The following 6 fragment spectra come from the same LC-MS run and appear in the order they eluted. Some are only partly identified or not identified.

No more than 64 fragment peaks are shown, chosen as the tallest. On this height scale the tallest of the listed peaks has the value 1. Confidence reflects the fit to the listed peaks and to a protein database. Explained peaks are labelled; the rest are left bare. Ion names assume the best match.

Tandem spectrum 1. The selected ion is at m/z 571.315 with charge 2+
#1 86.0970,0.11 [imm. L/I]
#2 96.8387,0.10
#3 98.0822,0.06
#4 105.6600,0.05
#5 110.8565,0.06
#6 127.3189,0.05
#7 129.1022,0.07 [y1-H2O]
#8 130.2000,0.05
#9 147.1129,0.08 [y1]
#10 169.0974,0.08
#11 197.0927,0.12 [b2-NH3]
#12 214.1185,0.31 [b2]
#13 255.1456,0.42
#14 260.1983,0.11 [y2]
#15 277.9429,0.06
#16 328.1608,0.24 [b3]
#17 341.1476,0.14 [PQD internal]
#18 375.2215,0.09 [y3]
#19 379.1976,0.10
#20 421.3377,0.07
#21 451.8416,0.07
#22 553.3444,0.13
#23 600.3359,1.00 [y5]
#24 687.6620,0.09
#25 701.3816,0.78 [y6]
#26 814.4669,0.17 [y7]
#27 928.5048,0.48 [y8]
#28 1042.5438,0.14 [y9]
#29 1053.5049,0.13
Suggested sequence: VNNLTPQDLK 0.99
Modified residues: none | Share of listed intensity explained: 72%

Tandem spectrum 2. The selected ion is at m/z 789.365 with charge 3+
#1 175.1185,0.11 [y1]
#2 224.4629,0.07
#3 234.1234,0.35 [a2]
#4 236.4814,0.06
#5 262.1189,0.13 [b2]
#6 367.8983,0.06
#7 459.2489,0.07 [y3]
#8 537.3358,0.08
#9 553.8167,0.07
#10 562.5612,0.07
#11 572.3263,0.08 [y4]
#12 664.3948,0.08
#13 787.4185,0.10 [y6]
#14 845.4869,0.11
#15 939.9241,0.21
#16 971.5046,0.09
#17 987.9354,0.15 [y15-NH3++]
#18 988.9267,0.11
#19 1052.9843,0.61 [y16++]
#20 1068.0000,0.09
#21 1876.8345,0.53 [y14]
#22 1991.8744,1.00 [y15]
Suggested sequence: NFLDYC[Carbamidomethyl]REGFYNNTIFHR 0.90
Modified residues: carbamidomethylation on C6 | Share of listed intensity explained: 74%

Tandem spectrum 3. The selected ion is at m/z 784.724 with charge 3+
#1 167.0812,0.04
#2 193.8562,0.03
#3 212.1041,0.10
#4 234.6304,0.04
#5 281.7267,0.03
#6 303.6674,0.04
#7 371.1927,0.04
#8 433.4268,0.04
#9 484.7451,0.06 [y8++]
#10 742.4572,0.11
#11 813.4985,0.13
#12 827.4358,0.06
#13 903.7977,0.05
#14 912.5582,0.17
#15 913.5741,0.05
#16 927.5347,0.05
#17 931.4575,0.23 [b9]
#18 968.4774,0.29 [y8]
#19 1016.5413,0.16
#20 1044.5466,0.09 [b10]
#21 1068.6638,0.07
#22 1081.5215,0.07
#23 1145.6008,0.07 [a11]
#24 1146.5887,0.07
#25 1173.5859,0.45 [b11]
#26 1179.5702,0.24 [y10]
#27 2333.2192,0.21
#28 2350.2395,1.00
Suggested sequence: GLDVREFGGIEPNPSYETLMK 0.60 / other 0.40

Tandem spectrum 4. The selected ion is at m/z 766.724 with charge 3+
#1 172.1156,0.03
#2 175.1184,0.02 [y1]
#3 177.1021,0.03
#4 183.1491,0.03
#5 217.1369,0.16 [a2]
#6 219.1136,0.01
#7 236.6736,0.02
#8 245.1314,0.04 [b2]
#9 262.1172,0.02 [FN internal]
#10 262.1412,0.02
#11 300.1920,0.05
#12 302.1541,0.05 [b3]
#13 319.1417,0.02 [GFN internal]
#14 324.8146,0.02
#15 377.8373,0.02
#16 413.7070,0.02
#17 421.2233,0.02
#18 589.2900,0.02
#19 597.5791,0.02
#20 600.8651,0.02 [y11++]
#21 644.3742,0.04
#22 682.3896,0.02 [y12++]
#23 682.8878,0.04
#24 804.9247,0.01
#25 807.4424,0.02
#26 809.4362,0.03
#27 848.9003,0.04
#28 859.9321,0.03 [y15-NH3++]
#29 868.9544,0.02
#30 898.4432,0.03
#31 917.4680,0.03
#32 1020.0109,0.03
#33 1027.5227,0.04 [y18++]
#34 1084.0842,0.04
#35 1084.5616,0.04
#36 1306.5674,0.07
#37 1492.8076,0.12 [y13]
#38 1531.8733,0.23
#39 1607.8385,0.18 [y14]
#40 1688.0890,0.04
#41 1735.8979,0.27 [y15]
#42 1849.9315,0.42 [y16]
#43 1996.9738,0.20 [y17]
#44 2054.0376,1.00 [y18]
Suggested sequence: MLGFNQDEYLTSAREIIAAR 0.90
Modified residues: none | Share of listed intensity explained: 72%

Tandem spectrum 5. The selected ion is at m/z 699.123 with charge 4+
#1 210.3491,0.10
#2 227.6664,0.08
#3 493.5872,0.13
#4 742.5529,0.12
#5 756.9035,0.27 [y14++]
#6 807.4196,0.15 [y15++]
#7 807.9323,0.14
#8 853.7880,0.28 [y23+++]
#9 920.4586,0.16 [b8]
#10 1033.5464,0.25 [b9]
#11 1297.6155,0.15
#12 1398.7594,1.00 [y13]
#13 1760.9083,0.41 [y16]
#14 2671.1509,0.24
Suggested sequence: YAGERVMLLFTNPTDVERIVEGGVK 0.90
Modified residues: none | Share of listed intensity explained: 72%

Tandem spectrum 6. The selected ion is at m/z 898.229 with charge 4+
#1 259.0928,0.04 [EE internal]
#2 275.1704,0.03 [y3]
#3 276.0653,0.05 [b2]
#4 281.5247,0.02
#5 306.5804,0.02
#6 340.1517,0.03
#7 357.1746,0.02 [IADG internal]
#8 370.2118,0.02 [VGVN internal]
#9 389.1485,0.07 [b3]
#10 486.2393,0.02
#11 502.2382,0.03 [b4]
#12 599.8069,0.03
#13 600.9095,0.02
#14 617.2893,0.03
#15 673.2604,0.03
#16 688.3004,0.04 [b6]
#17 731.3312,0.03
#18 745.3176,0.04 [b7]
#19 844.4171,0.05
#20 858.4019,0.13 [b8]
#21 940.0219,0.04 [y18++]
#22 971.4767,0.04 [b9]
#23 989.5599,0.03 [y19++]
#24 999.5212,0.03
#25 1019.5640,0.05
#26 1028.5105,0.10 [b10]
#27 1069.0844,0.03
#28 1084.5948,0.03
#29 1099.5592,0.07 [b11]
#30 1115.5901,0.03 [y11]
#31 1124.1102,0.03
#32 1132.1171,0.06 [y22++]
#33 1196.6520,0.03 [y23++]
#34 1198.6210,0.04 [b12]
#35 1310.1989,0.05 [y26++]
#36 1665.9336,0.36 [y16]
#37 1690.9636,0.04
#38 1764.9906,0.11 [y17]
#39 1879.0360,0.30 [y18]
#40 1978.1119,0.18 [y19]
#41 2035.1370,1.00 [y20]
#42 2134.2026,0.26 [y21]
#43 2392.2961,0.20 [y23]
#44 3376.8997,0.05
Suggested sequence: C[Carbamidomethyl]DLIADGIIGAVEEVGVNVPVVVRLEGNNAELGAK 0.99
Modified residues: carbamidomethylation on C1 | Share of listed intensity explained: 86%

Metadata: The sample derives from Salmonella enterica subsp. enterica serovar Typhimurium str. 14028S. Late-log cells lysed in 9.3 M urea; DTT reduction, iodoacetamide alkylation, LysC/trypsin digestion; nano-LC on PepMap C18 (50 cm, 180 min gradient) with Q Exactive Plus, data-dependent MS/MS, label-free quantification. Digestion of the proteins employed trypsin.